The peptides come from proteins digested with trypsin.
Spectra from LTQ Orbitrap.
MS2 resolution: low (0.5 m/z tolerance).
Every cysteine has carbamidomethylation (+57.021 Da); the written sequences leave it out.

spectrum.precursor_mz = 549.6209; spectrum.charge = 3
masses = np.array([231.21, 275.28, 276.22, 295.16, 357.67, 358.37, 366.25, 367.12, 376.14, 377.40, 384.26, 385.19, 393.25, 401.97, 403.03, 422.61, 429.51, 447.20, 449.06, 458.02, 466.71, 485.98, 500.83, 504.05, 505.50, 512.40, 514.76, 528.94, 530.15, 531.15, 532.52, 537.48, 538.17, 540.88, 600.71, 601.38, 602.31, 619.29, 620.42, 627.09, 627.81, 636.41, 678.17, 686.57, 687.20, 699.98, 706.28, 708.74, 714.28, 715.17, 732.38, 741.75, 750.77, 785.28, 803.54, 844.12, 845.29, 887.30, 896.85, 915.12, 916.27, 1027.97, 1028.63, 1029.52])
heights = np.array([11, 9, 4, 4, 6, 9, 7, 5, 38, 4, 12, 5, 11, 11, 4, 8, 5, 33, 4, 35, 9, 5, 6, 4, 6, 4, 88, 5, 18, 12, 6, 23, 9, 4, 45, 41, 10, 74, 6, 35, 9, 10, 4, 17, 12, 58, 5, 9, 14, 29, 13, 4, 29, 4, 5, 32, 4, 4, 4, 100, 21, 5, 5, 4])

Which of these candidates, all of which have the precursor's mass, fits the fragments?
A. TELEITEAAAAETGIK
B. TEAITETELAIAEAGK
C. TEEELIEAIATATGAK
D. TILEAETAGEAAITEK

The answer is TEEELIEAIATATGAK, option C.

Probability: 0.99
Matched peaks:
- b9^2+, 514.76
- y7, 619.29
- y14-H2O^2+, 699.98
- b11^2+, 600.71
- y4, 376.14
- b8^2+, 458.02
- y5, 447.20
- b7, 844.12
- b6 or b14^2+, 715.17
- b15^2+, 750.77
- y6-H2O, 530.15
- y8, 732.38
- b13^2+ or a6, 687.20
- y9-H2O^2+, 393.25
- b2, 231.21
- b12^2+, 636.41
- y10^2+, 466.71
- y3, 275.28
- y14^2+, 708.74
- y7 13C, 620.42
- y9, 803.54
- b7 13C, 845.29